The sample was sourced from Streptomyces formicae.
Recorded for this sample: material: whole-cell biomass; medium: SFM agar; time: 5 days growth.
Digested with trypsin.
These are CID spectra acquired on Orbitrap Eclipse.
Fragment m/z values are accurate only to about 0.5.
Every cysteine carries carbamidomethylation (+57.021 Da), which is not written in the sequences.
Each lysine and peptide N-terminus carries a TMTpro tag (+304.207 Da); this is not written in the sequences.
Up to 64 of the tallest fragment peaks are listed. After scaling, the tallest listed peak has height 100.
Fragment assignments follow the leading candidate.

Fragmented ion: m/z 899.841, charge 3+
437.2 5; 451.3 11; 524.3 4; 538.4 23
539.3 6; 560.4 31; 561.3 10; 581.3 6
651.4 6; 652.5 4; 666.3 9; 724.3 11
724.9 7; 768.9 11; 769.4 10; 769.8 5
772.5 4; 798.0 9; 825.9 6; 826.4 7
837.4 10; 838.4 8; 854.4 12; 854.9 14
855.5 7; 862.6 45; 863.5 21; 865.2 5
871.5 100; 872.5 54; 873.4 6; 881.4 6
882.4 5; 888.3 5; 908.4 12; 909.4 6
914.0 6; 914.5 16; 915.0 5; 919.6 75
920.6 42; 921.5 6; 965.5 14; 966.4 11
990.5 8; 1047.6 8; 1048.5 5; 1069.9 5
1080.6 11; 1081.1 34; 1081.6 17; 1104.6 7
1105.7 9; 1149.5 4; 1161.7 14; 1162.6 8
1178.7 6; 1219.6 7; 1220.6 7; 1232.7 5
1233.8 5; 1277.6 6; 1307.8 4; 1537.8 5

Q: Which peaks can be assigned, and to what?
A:
m/z 871.5: b6
m/z 919.6: y6
m/z 872.5: b6 M+1
m/z 862.6: y5
m/z 920.6: y6 M+1
m/z 1081.1: b21(2+)
m/z 560.4: b3
m/z 538.4: y2
m/z 863.5: y5 M+1
m/z 914.5: y17(2+)
m/z 1161.7: y10
m/z 854.9: b16(2+)
m/z 724.3: b12-H2O(2+)
m/z 768.9: b13(2+)
m/z 451.3: y1
m/z 561.3: b3 M+1
m/z 990.5: y7
m/z 1162.6: y10 M+1
m/z 1104.6: y9
m/z 539.3: y2 M+1
m/z 825.9: b15(2+)
m/z 651.4: y3
m/z 1178.7: b9
m/z 581.3: y10(2+)
m/z 1232.7: y11
m/z 1233.8: y11 M+1
m/z 772.5: b5
m/z 1307.8: b10

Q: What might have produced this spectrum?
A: AALPDVPPIESAAGGGAGPNLSK
Assignment confidence: firm, 99%
Alternative assignments: -